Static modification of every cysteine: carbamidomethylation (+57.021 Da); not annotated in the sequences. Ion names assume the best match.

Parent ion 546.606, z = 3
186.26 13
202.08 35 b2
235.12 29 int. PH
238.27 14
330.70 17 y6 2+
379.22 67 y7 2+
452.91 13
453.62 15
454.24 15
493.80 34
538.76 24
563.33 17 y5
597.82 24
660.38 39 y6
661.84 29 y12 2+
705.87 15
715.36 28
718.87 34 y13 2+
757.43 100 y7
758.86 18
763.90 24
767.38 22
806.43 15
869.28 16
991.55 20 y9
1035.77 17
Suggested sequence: NSNETTPHPPPPPPR
Match probability: 90%
Elemental formula: C71H108N22O23
Intensity explained: 56%
Backbone bonds with an ion: 6 of 14
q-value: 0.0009
From protein: D-lactate dehydrogenase (cytochrome) (CTHT_0073400, G0SHU4)
Organism: Chaetomium thermophilum
Precursor neutral mass: 1636.796 Da
Cleavage: one end was not made by the enzyme

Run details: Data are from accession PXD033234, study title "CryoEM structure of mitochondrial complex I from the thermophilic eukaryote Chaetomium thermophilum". Biological source: Thermochaetoides thermophila. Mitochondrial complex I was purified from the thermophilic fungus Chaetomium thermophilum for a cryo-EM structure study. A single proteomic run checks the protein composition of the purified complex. Recorded for this sample: material: purified mitochondrial complex I. Enzyme: trypsin. Acquisition details: instrument Orbitrap Fusion Lumos, fragmentation HCD.